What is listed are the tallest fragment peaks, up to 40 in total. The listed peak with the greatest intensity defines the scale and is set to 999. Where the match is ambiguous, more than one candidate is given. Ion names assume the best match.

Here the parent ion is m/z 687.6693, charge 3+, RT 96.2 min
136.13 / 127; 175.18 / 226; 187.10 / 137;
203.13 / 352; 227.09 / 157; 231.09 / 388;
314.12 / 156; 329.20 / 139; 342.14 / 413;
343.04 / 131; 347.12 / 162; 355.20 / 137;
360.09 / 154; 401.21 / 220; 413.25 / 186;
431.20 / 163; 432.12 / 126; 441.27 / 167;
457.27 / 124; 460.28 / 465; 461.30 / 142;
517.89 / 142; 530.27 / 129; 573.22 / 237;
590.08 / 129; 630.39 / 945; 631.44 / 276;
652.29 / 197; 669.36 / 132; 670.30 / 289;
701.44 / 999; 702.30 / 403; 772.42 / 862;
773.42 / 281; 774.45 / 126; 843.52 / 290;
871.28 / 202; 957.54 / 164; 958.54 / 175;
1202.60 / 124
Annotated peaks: y1 +R at 175.18, y3 +TA at 347.12, y4 +L at 460.28, y6 +GI at 630.39, y7 +A at 701.44, y8 +A at 772.42, y9 +A at 843.52, y10 +N at 957.54, y13 +GGM at 1202.60, b2 +TE at 231.09, y3-H2O at 329.20, b3-H2O at 314.12, b4-H2O at 401.21, a2 at 203.13, y12^2 or y5 at 573.22, y4 13C at 461.30, y6 13C at 631.44, y7 13C at 702.30
Possible peptides:
  TETSPEDVGGMNAAAGILTAR (very strong, 99%)
Modifications: none
Chemical formula: C84H141N25O33S
Theoretical neutral mass: 2059.9844 Da
Precursor mass error: +0.8 ppm
Explained intensity: 63%
Bond coverage: 10 of 20
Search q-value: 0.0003
Species: Solanum lycopersicum
Precursor neutral mass: 2059.986 Da
Order taken from the database: T1-E2, T3-V8, G9-M11, G16-I17, T19-A20

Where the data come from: The sample analysed here came from Solanum lycopersicum. Plastoglobules were isolated from chloroplasts of mature green tomato fruit and chromoplasts of ripe red fruit. Their proteomes were compared to test whether chromoplast plastoglobules act as a carotenoid biosynthesis platform. Two independent biological replicates were analysed per plastid type. Experimental condition: strain: Micro-Tom; material: fruit plastoglobules. Digestion enzyme: trypsin. The instrument used was Orbitrap Exploris 480. MS2 resolution: low (0.5 m/z tolerance).